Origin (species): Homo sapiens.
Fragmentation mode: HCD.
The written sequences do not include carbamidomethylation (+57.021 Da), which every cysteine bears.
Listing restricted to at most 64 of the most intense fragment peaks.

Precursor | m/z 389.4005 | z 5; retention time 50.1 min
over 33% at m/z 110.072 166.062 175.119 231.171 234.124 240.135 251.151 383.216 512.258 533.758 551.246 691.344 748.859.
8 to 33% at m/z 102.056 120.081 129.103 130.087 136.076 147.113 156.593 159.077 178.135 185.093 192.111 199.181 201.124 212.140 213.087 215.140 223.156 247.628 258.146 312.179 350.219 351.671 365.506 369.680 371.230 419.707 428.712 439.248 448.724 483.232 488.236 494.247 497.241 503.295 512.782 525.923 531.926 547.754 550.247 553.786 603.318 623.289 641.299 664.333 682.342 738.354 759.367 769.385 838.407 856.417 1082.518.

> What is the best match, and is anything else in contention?
VIHPDTGRELSPEEAHR
Confidence in the match: 99%

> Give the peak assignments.
102.06 is E immonium; 110.07 is H immonium; 156.59 is y2 2+; 175.12 is y1; 192.11 is y3 2+; 247.63 is y4-H2O 2+; 312.18 is y2; 350.22 is b3; 369.68 is y6 2+; 383.22 is y3; 494.25 is y4-H2O; 512.26 is y4; 531.93 is y14 3+; 603.32 is b11 2+; 623.29 is y5-H2O; 641.30 is y5; 682.34 is y12-H2O 2+; 691.34 is y12 2+; 738.35 is y6; 748.86 is y13 2+